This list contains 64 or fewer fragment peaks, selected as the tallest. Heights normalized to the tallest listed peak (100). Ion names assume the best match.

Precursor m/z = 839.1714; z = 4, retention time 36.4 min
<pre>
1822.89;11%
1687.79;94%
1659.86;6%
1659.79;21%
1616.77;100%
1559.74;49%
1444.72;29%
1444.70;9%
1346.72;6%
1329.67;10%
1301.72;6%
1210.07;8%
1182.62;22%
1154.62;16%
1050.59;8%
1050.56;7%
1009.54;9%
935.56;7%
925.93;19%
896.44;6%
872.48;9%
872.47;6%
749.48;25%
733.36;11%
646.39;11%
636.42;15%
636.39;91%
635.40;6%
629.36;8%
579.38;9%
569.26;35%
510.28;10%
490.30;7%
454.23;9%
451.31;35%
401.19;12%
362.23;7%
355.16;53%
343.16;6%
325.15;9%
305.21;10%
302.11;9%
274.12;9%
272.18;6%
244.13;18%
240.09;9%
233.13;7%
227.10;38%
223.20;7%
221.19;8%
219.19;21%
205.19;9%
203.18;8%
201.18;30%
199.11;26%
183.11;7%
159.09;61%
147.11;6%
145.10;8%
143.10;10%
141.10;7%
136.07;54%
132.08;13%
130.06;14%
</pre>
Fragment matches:
451.31 → y1
579.38 → y2
636.39 → y3
749.48 → y4
935.56 → y5
1050.59 → y6
362.23 → b1
490.30 → b2
646.39 → b3
872.48 → b5
510.28 → b6(2+)
1182.62 → b7
1329.67 → b8
1444.72 → b9
1559.74 → b10
1616.77 → b11
1687.79 → b12
925.93 → b13(2+)
1210.07 → b18(2+)
629.36 → b3-NH3
1154.62 → a7
1659.79 → a12
199.11 → internal PE-CO
227.10 → internal PE
274.12 → internal DW-CO
302.11 → internal DW
355.16 → internal PEQ
454.23 → internal PEQV
569.26 → internal PEQVD
136.07 → imm(Y)
159.09 → imm(W)
Rank 1: [+304.2054]-GQRPEFYFDDGAYPEQVDWIGQK[+304.2054] (very high, 99%)
Modified residues: an iTRAQ 8-plex tag on the N-terminus and an iTRAQ 8-plex tag on K23
Molecular formula: C140[13C]14H221N37[15N]2O45
Monoisotopic mass: 3352.6614 Da
Intensity explained: 73%
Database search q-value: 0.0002
Measured neutral mass: 3352.656 Da
Order not fixed by the main ion series: P4-E5, P14-V17

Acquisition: Species: Arachis hypogaea. Recorded for this sample: run type: fraction series; material: shell; extract: high-pH reversed-phase peptide fraction; itraq channels: mixed treatment conditions. Proteins were digested with trypsin. MS used: TripleTOF 5600.